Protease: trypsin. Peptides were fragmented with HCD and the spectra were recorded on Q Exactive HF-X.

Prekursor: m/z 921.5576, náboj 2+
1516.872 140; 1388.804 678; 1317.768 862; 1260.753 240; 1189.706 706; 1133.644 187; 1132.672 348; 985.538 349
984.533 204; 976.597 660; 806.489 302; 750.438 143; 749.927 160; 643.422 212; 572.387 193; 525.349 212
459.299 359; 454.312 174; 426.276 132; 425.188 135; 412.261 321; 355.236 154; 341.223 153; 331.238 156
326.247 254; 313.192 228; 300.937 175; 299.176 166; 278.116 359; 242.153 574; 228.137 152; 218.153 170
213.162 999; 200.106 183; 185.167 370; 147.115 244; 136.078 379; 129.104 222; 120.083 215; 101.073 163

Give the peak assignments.
101.07: immonium Q | 129.10: y1-H2O | 136.08: immonium Y | 147.12: y1 | 185.17: a2 | 200.11: int QA | 213.16: b2 | 218.15: y2 | 242.15: int IQ | 313.19: int IQA | 326.25: b3 | 331.24: y3 | 355.24: int LIQ | 426.28: int LIQA | 454.31: b4 | 459.30: y4 | 525.35: b5 | 572.39: y5 | 643.42: y6 | 806.49: y7 | 976.60: y9 | 1189.71: y12 | 1260.75: y13 | 1317.77: y14 | 1388.80: y15 | 1516.87: y16

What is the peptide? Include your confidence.
#1 VLIQAGAGGVGIYAIQLAK	99%

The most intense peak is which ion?
m/z 213.162 corresponds to b2, i.e. the first 2 residues (VL), charge 1+.

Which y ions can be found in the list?
y1, y2, y3, y4, y5, y6, y7, y9, y12, y13, y14, y15 and y16.

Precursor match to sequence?
Taking 921.5460 as the calculated m/z, the error equals +12.6 ppm.

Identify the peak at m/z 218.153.
Ion y2 is the peak at m/z 218.153: the last 2 residues (AK), charge 1+.